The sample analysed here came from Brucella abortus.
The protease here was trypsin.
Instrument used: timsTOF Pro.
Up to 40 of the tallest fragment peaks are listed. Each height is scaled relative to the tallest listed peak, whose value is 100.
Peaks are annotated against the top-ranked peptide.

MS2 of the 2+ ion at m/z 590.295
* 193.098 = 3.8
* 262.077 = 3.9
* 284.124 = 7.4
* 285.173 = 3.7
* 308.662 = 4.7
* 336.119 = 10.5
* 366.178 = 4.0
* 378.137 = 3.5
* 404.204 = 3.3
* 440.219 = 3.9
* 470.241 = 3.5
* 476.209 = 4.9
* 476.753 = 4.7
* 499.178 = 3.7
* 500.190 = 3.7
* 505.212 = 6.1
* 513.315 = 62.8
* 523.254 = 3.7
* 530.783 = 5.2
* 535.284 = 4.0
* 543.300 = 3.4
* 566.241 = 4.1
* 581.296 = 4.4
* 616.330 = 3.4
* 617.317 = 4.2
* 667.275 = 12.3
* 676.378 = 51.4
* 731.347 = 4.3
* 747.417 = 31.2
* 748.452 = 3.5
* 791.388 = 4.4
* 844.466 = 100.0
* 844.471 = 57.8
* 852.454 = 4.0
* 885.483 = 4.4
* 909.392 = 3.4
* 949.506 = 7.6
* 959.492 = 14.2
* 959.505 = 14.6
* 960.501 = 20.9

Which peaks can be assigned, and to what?
| m/z | ion |
|---|---|
| 193.098 | a2 |
| 284.124 | int(DPA) |
| 336.119 | b3 |
| 513.315 | y5 |
| 581.296 | p-18^2 |
| 667.275 | b6 |
| 676.378 | y6 |
| 747.417 | y7 |
| 844.466 | y8 |
| 959.492 | y9 |

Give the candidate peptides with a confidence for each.
GYDPAYGARPL
Reliability: 99%

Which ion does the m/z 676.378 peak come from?
You are looking at y6 at m/z 676.378, which corresponds to the last 6 residues (YGARPL), charge 1+.

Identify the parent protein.
Chaperone protein ClpB (clpB, Q57B27), residues 807 to 817.

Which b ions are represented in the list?
b3 and b6.